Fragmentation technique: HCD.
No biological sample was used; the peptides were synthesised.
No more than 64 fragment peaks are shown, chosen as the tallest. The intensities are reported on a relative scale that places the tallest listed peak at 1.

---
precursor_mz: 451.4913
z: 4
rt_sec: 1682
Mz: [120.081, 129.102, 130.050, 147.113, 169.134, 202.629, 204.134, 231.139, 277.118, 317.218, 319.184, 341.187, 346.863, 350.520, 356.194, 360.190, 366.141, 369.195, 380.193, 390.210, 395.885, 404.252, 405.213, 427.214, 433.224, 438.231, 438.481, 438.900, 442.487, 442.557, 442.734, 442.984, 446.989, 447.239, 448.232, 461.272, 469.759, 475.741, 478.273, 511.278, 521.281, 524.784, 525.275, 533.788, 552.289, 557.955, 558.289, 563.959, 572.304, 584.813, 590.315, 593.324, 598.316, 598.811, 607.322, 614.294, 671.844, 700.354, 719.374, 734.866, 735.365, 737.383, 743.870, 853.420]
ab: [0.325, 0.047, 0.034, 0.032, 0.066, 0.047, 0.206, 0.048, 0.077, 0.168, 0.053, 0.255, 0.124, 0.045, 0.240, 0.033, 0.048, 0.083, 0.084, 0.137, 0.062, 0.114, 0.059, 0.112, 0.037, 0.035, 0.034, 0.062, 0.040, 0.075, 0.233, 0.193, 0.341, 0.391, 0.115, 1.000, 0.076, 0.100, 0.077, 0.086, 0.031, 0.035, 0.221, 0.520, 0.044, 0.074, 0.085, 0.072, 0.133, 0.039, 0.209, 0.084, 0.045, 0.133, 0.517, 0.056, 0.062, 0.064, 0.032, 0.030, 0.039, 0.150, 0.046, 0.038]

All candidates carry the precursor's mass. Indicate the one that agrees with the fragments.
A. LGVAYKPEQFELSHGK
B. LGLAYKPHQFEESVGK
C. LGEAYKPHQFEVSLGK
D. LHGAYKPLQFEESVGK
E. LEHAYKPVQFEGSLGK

Answer E: LEHAYKPVQFEGSLGK. Totals of matched b and y ions: 4 for A, 3 for B, 8 for C, 3 for D and 23 for E.

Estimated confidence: confident, 99%
Peak assignments: 461.272 -> y5, 533.788 -> b9(2+), 607.322 -> b10(2+), 447.239 -> precursor-17(4+), 446.989 -> precursor-18(4+), 120.081 -> imm(F), 356.194 -> b9(3+), 525.275 -> b9-17(2+), 590.315 -> y6, 204.134 -> y2, 317.218 -> y3, 737.383 -> y7, 572.304 -> y6-18, 598.811 -> b10-17(2+), 448.232 -> b11(3+), 404.252 -> y4, 380.193 -> b3, 369.195 -> y7(2+), 277.118 -> internal FE, 469.759 -> b8(2+), 563.959 -> y15(3+), 700.354 -> b12(2+), 671.844 -> b11(2+), 405.213 -> b10(3+), 614.294 -> b5, 231.139 -> y5(2+), 202.629 -> y4(2+), 129.102 -> y1-18, 743.870 -> b13(2+), 598.316 -> b10-18(2+), 735.365 -> b13-18(2+) iso1, 433.224 -> y8(2+), 524.784 -> b9-18(2+), 360.190 -> y7-18(2+), 147.113 -> y1, 719.374 -> y7-18, 734.866 -> b13-18(2+)